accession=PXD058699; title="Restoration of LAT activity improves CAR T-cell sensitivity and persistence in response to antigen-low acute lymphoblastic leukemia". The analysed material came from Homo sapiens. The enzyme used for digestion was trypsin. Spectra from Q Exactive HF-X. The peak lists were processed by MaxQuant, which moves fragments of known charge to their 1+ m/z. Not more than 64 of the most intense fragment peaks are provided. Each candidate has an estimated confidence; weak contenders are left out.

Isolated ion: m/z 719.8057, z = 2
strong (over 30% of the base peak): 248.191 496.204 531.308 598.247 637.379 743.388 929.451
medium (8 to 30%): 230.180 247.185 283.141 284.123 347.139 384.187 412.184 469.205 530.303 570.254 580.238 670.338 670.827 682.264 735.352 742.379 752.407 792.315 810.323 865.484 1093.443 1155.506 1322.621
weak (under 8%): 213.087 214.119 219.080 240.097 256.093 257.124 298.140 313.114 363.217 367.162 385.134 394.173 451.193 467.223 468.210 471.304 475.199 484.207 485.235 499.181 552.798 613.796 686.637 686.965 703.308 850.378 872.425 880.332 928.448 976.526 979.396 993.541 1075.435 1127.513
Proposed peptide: GGVS(ph)EGEPDPADPK(+4)
Estimated confidence: confident, 99%
Modified residues: phosphorylation on S4 and a SILAC label on K14
Monoisotopic mass: 1437.5963 Da
Error: +0.4 ppm
Bond coverage: 7 of 13
Protein: REST corepressor 2 (RCOR2, Q8IZ40)
Taxon: Homo sapiens
Neutral mass: 1437.597 Da
Residues the ladder does not order: G1-V3, S4-E5, P8-D9, P10-A11, P13-K14
Peak labels: 248.191 y2, 363.217 y3, 531.308 y5, 743.388 y7, 872.425 y8, 929.451 y9, 214.119 b3, 230.180 y2-H2O, 1127.513 y11-H3PO4, 613.796 y12-H3PO4^2, 283.141 b4-H3PO4, 412.184 b5-H3PO4, 469.205 b6-H3PO4, 598.247 b7-H3PO4, 810.323 b9-H3PO4, 1093.443 b12-H3PO4, 213.087 int. PD, 284.123 int. GEP, 496.204 int. PDPAD